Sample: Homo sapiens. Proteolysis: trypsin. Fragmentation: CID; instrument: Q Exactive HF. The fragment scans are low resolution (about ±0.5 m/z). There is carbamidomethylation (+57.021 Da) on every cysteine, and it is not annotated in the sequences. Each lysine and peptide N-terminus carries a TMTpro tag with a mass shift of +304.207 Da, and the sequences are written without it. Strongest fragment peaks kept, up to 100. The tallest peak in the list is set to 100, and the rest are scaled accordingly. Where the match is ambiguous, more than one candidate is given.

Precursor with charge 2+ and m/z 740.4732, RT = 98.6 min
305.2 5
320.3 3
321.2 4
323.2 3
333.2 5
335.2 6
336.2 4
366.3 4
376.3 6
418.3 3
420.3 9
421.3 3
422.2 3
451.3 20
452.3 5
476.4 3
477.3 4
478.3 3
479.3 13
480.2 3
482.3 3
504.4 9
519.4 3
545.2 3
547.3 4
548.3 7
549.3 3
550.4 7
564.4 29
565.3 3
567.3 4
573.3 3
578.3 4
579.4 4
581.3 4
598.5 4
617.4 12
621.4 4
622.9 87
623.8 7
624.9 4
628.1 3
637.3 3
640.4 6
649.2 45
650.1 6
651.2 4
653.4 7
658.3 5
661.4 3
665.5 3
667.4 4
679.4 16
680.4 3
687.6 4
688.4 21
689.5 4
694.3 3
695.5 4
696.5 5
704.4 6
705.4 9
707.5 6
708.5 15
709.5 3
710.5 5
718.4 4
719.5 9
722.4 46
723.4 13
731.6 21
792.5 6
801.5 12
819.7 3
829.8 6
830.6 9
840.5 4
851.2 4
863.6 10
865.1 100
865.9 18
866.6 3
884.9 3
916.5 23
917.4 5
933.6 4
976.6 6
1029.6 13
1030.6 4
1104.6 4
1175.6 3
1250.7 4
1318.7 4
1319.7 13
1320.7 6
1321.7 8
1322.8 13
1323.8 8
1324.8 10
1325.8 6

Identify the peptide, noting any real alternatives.
AQIAIDIK 99%

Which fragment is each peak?
376.3 [b1] | 451.3 [y1] | 452.3 [y1 iso1] | 476.4 [a2] | 504.4 [b2] | 547.3 [y2-17] | 564.4 [y2] | 565.3 [y2 iso1] | 617.4 [b3] | 661.4 [y3-18] | 679.4 [y3] | 680.4 [y3 iso1] | 688.4 [b4] | 689.5 [b4 iso1] | 731.6 [prec-18^2+] | 792.5 [y4] | 801.5 [b5] | 863.6 [y5] | 916.5 [b6] | 917.4 [b6 iso1] | 976.6 [y6] | 1029.6 [b7] | 1030.6 [b7 iso1] | 1104.6 [y7]

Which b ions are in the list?
b1, b2, b3, b4, b5, b6 and b7.

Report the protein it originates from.
Exosome RNA helicase MTR4 (MTREX, P42285), residues 826 to 833.